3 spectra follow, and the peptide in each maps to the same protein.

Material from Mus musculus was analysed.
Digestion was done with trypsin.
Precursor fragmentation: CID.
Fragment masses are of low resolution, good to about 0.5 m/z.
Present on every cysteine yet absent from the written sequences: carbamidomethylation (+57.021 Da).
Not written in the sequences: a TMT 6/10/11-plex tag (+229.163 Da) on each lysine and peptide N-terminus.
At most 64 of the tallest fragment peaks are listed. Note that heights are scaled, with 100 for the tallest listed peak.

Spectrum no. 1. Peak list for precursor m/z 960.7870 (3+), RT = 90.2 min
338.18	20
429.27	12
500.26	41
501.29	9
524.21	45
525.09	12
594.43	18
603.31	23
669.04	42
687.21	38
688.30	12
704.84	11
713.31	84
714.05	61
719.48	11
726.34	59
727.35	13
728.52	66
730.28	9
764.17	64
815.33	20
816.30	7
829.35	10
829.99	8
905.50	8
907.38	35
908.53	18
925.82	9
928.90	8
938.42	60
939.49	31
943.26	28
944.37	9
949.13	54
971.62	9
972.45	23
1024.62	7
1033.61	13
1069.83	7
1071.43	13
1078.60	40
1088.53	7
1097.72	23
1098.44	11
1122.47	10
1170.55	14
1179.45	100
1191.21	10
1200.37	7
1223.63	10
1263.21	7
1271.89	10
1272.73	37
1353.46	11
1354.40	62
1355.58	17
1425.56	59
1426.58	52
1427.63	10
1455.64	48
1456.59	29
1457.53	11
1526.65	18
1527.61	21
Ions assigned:
m/z 338.18: y2+ +YR
m/z 524.21: y3+ +W
m/z 687.21: y4+ +Y
m/z 815.33: y5+ +Q
m/z 943.26: y6+ +Q
m/z 1071.43: y7+ +Q
m/z 1200.37: y8+ +E
m/z 1425.56: y10+ +PQ
m/z 713.31: y10++
m/z 1526.65: y11+ +T
m/z 764.17: y11++
m/z 829.35: y12++ +M
m/z 1191.21: y19++
m/z 429.27: b2+ +QA
m/z 500.26: b3+ +A
m/z 726.34: b5+ +PE
m/z 938.42: b7+ +PD
m/z 1122.47: b9+ +PS
m/z 1223.63: b10+ +T
m/z 1455.64: b12+ +MT
m/z 728.52: b12++
m/z 905.50: b15++ +PQE
m/z 1033.61: b17++ +QQ
m/z 1097.72: b18++ +Q
m/z 1179.45: b19++ +Y
m/z 1271.89: b20++ +W
m/z 1353.46: b21++ +Y
m/z 669.04: b11-H2O++
m/z 719.48: b12-H2O++
m/z 1024.62: b17-H2O++
m/z 1088.53: b18-H2O++
m/z 1263.21: b20-H2O++
m/z 501.29: b3+ isotope
m/z 525.09: y3+ isotope
m/z 688.30: y4+ isotope
m/z 727.35: b5+ isotope
m/z 816.30: y5+ isotope
m/z 939.49: b7+ isotope
m/z 944.37: y6+ isotope
m/z 1426.58: y10+ isotope
m/z 1456.59: b12+ isotope
m/z 1527.61: y11+ isotope
Likeliest peptide: QAAPEPDPSTMTPQEQQQYWYR (confident, 99%)

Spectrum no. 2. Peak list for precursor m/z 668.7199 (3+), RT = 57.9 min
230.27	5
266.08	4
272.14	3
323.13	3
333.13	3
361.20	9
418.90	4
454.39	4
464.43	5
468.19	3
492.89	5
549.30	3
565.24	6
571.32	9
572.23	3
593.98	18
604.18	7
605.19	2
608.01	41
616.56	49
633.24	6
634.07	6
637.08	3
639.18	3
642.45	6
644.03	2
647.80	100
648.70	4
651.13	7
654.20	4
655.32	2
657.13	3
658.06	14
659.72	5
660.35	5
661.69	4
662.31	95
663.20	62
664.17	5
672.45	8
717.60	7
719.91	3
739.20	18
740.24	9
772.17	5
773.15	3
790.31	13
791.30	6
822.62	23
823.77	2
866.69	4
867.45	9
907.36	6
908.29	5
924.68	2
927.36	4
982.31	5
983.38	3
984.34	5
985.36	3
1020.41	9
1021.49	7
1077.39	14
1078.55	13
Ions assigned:
m/z 272.14: y2+ +PR
m/z 468.19: y4+ +PV
m/z 565.24: y5+ +P
m/z 662.31: y6+ +P
m/z 790.31: y7+ +Q
m/z 927.36: y8+ +H
m/z 984.34: y9+ +G
m/z 492.89: y9++
m/z 549.30: y10++ +L
m/z 633.24: y12++ +PA
m/z 822.62: y16++
m/z 361.20: b1+ +M
m/z 571.32: b3+ +PL
m/z 739.20: b5+ +PA
m/z 907.36: b7+ +PA
m/z 1020.41: b8+ +L
m/z 1077.39: b9+ +G
m/z 608.01: b10++ +H
m/z 867.45: b15++
m/z 333.13: a1+
m/z 572.23: b3+ isotope
m/z 740.24: b5+ isotope
m/z 791.30: y7+ isotope
m/z 985.36: y9+ isotope
m/z 1021.49: b8+ isotope
Likeliest peptide: MPLPAPALGHQPPPVPR (confident, 99%)

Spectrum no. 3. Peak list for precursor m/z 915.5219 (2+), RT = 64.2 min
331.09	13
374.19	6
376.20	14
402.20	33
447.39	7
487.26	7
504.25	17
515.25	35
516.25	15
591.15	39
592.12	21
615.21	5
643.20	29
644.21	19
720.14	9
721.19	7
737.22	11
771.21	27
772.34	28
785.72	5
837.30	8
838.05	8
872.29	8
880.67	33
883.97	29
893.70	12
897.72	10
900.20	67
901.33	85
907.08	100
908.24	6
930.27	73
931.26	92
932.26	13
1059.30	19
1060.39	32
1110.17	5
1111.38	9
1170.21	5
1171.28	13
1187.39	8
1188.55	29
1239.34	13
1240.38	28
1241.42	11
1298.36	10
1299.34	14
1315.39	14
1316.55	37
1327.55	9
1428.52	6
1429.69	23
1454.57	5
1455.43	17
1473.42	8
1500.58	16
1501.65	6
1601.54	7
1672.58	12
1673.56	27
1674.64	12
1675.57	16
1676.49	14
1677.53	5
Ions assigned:
m/z 376.20: y1+ +K
m/z 504.25: y3+ +GA
m/z 591.15: y4+ +S
m/z 720.14: y5+ +E
m/z 930.27: y7+ +PL
m/z 1059.30: y8+ +E
m/z 1187.39: y9+ +Q
m/z 1315.39: y10+ +Q
m/z 1428.52: y11+ +I
m/z 331.09: b1+ +T
m/z 402.20: b2+ +A
m/z 515.25: b3+ +I
m/z 643.20: b4+ +Q
m/z 771.21: b5+ +Q
m/z 900.20: b6+ +E
m/z 1239.34: b9+ +PLE
m/z 1454.57: b12+ +SGA
m/z 374.19: a2+
m/z 615.21: a4+
m/z 872.29: a6+
m/z 516.25: b3+ isotope
Likeliest peptide: TAIQQEPLESGAK (confident, 99%)

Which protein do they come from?
YLP motif-containing protein 1 (Ylpm1, Q9R0I7).

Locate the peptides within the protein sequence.
TAIQQEPLESGAK (209-221), QAAPEPDPSTMTPQEQQQYWYR (229-250), MPLPAPALGHQPPPVPR (1033-1049).

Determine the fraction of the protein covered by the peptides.
The peptides include 52 of the 1386 residues of the protein (4%).